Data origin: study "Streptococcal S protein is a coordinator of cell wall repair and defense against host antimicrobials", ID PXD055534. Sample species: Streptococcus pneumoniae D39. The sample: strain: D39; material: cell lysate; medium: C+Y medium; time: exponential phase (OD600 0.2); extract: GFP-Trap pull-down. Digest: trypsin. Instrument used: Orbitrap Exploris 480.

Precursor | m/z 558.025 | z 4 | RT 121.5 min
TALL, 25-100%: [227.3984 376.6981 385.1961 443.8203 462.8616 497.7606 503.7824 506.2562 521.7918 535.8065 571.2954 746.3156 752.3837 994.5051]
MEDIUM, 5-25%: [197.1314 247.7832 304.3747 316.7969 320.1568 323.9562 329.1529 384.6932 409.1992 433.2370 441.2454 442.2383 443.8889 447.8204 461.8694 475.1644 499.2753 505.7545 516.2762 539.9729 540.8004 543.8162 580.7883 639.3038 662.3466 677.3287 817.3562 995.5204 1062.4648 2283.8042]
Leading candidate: RDHMVLLEFVTAAGITHGM[Oxidation]D 90%
Chemical formula: C96H153N27O30S2
Cleavages seen: 9 of 19
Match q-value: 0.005
Protein match: Green fluorescent protein (GFP, P42212)
Precursor neutral mass: 2228.071 Da
Peptide ends: one end was not made by the enzyme
Residues whose order the peaks leave open: R1-H3, M4-V5, V10-A12, G14-T16, H17-D20
Interpreted peaks:
320.1568,b5²⁺
376.6981,b6²⁺
409.1992,b3
433.2370,b7²⁺
475.1644,y4
497.7606,b8²⁺
571.2954,b9²⁺
639.3038,b5
662.3466,b11-H2O²⁺
746.3156,y7
752.3837,b6
817.3562,y8
994.5051,b8